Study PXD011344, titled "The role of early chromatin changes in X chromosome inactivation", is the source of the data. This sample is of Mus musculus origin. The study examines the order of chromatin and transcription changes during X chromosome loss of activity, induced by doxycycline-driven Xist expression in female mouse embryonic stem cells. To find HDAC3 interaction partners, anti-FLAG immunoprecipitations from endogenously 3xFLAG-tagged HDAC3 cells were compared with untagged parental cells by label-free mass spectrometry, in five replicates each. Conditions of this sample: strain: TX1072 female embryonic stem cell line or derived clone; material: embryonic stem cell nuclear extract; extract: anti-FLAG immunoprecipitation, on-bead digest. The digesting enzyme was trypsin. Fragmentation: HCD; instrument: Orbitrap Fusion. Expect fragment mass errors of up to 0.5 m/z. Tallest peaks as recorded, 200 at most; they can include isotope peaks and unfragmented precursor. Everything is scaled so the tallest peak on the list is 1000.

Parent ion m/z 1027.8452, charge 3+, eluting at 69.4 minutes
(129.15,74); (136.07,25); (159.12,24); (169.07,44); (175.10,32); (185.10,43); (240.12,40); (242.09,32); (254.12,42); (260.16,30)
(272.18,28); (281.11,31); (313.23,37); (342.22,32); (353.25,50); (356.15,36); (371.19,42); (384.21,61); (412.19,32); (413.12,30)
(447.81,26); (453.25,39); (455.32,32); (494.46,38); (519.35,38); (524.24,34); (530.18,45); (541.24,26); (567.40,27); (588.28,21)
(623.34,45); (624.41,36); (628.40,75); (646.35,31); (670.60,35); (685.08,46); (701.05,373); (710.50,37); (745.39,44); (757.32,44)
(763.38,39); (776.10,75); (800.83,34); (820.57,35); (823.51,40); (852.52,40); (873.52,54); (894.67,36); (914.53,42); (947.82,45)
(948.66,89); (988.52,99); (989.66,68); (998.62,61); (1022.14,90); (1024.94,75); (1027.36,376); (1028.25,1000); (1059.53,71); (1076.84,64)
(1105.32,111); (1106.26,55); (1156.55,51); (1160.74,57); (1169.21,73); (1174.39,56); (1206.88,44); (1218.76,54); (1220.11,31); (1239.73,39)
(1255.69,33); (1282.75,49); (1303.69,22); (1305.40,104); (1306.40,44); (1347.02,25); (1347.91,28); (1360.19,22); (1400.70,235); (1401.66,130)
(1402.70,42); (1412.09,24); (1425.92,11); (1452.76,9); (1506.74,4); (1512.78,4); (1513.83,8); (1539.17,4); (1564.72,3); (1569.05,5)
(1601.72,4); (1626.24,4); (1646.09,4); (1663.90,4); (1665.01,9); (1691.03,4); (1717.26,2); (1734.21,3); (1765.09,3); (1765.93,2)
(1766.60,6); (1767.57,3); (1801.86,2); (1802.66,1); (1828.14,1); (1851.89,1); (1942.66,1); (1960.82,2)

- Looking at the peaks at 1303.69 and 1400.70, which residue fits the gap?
  Spacing 97.01 -> proline (P), residue mass 97.05.

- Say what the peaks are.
  159.12,imm(W)
175.10,y1+
242.09,b2-H2O+
371.19,b3-H2O+
519.35,y4+
530.18,y9++
646.35,b5+
685.08,b12++
701.05,y12++
745.39,b6+
757.32,y13++
776.10,b14-H2O++
800.83,y14++
873.52,b7+
988.52,y8+
989.66,y8+ isotope
1022.14,p-H2O+++
1059.53,y9+
1076.84,y19++
1105.32,y20++
1156.55,y10-H2O+
1160.74,b21++
1169.21,y21++
1174.39,y10+
1218.76,y22++
1255.69,b11+
1303.69,y11+
1347.02,y24++
1400.70,y12+
1401.66,y12+ isotope
1412.09,y25++
1513.83,y13+
1665.01,b15-NH3+

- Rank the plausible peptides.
  MKEEQVQGPVELLSIPEDAPEKDWASR (confident, 99%)

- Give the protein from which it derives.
  ESF1 homolog (Esf1, Q3V1V3), residues 388 to 414.

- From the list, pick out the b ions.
  b5, b6, b7, b11, b12 and b21.